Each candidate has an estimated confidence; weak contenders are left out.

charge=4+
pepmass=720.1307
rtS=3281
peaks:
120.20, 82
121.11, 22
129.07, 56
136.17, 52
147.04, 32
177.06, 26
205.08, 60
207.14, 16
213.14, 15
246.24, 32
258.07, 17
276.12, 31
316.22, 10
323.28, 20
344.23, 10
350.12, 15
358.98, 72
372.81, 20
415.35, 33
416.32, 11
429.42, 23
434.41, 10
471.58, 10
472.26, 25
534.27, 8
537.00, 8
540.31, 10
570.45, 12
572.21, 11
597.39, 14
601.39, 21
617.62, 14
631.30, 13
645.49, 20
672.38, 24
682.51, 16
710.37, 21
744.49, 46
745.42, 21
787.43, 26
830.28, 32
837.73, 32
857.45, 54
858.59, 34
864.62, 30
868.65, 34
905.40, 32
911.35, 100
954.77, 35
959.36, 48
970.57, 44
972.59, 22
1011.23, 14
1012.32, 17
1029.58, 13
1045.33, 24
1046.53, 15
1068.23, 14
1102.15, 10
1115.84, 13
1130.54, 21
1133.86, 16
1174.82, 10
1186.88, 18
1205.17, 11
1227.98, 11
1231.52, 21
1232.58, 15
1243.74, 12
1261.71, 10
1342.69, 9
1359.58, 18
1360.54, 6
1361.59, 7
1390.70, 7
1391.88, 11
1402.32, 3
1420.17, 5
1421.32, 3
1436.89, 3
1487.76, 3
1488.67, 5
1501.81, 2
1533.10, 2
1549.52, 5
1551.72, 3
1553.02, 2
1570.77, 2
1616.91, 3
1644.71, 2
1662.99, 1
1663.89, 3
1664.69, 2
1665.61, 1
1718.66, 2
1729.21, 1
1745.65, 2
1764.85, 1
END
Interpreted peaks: 120.20 imm F | 129.07 y1-H2O | 136.17 imm Y | 147.04 y1 | 177.06 a2 | 205.08 b2 | 246.24 y2 | 258.07 b3-H2O | 276.12 b3 | 323.28 b6++ | 372.81 b7++ | 429.42 b8++ | 472.26 y4 | 601.39 y5 | 631.30 b11++ | 672.38 y6 | 744.49 y13++ or b7 | 787.43 y7 | 857.45 b8 | 858.59 b8 13C | 911.35 b24+++ | 954.77 y16++ | 970.57 b9 | 972.59 b17-H2O++ | 1011.23 y17++ | 1130.54 b20-NH3++ or b20-H2O++ | 1231.52 y11 | 1232.58 y11 13C | 1261.71 b11 | 1359.58 y12 | 1360.54 y12 13C | 1390.70 b12 | 1487.76 y13 | 1501.81 b13-NH3 | 1616.91 y14
Rank 1: FGAVNRVIIYQEKQGEEEDAEIIVK (near certain)
Calculated mass: 2876.4920 Da; Explained intensity: 55%; Bond coverage: 16 of 24; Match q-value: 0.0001; Residues whose order the peaks leave open: F1-G2, V4-R6, Y10-Q11, G15-E18

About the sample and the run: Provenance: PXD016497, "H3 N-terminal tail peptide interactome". Origin (species): Xenopus laevis. The sample: material: egg extract; extract: biotinylated H3.3 N-terminal tail peptide pull-down, streptavidin beads. Digestion enzyme: trypsin. Fragmentation: HCD; instrument: Orbitrap Fusion. Expect fragment mass errors of up to 0.5 m/z.